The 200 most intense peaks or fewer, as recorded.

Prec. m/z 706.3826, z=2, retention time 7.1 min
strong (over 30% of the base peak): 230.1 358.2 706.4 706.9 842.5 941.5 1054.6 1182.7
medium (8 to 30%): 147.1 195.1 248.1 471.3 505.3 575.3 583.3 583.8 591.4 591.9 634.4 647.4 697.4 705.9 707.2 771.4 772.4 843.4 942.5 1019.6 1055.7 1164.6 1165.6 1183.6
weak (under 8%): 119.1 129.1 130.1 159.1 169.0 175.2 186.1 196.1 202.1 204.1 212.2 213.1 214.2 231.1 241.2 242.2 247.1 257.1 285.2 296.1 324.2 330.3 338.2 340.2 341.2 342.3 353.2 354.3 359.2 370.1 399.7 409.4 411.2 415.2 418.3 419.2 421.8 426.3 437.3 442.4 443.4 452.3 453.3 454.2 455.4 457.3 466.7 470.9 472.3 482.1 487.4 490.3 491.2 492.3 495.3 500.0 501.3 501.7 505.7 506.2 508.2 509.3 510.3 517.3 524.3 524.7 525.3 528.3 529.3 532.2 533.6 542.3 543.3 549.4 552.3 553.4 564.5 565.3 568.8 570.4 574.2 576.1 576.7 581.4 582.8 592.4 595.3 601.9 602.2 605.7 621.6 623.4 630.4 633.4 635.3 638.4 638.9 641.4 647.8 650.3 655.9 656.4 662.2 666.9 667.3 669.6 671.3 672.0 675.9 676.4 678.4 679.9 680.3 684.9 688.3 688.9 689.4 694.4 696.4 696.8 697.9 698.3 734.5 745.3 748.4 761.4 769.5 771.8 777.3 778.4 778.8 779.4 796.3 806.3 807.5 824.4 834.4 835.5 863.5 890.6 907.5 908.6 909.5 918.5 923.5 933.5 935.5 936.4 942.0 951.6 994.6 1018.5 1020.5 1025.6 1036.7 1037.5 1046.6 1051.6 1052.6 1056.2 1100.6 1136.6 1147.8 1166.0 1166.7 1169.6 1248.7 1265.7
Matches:
#1 TQQIVAHESGITK | secure
Precursor mass error: +2.8 ppm
Explained intensity: 47%
Bond coverage: 11 of 12
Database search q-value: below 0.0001
Protein match: Methylmalonyl-CoA mutase, large subunit (Nmar_0954, A9A2D9)
Labelled peaks: y1 at 147.1, y2 at 248.1, y4 at 418.3, y5 at 505.3, y6 at 634.4, y7 at 771.4, y8 at 842.5, y9 at 941.5, y10 at 1054.6, y11 at 1182.7, y11 2+ at 591.9, b2 at 230.1, b3 at 358.2, b4 at 471.3, b5 at 570.4, b6 at 641.4, b7 at 778.4, b8 at 907.5, b9 at 994.6, b10 at 1051.6, b11 at 1164.6, b12 at 1265.7, y1-H2O at 129.1, y8-H2O at 824.4, y9-H2O at 923.5, y11-NH3 at 1165.6, b2-H2O at 212.2, b3-H2O at 340.2, b3-NH3 at 341.2, b4-H2O at 453.3, b6-H2O at 623.4, b7-NH3 at 761.4, a2 at 202.1, prec-H2O 2+ at 697.4, b3 M+1 at 359.2, y4 M+1 at 419.2, b4 M+1 at 472.3, y6 M+1 at 635.3, y8 M+1 at 843.4, b8 M+1 at 908.6, b10 M+1 at 1052.6, y10 M+1 at 1055.7, y11 M+1 at 1183.6

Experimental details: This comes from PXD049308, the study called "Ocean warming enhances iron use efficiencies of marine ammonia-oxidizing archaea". Source species: Nitrosopumilus maritimus SCM1. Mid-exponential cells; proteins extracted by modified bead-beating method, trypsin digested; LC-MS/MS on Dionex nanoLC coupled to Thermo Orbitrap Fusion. Conditions of this sample: strain: SCM1; material: whole cells; medium: trace metal clean medium with 1 mM ammonia. The digestion used trypsin. Measured on Orbitrap Fusion. Fragment tolerance: 0.5 m/z.